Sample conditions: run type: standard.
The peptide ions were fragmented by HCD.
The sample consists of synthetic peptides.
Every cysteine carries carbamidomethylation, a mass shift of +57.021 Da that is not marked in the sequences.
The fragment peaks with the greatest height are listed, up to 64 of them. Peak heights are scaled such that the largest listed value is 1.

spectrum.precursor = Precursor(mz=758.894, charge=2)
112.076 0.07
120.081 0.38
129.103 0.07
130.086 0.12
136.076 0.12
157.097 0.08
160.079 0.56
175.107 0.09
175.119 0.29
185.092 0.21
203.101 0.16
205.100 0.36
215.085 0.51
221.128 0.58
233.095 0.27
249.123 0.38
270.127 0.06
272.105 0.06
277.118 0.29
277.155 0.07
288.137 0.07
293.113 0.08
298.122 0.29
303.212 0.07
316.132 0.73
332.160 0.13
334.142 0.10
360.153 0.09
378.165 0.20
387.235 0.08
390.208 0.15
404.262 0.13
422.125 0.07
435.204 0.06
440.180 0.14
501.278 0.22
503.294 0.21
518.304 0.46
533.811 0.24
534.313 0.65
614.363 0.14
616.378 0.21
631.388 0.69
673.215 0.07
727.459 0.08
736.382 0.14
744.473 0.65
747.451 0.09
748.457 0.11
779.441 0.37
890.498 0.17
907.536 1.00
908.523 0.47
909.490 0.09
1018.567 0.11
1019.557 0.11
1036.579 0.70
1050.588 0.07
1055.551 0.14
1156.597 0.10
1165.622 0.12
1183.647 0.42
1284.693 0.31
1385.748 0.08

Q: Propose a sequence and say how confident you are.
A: MTTFEYLINTRK
Certainty: 0.99

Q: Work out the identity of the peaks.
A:
303.212 y2
404.262 y3
518.304 y4
631.388 y5
744.473 y6
907.536 y7
1036.579 y8
1183.647 y9
1284.693 y10
1385.748 y11
233.095 b2
334.142 b3
129.103 y1-H2O
130.086 y1-NH3
387.235 y3-NH3
501.278 y4-NH3
614.363 y5-NH3
1018.567 y8-H2O
1019.557 y8-NH3
215.085 b2-H2O
316.132 b3-H2O
205.100 a2
175.107 internal-TT-CO
185.092 internal-TT-H2O
203.101 internal-TT
221.128 internal-TF-CO
249.123 internal-TF
277.118 internal-FE
277.155 internal-YL
293.113 internal-EY
360.153 internal-TFE-H2O
378.165 internal-TFE
440.180 internal-FEY
120.081 F immonium
136.076 Y immonium

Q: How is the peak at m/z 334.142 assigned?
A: The peak at m/z 334.142 comes from b3, that is, the first 3 residues (MTT), charge 1+.

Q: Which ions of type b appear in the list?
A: b2 and b3.

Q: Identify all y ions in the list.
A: y2, y3, y4, y5, y6, y7, y8, y9, y10 and y11.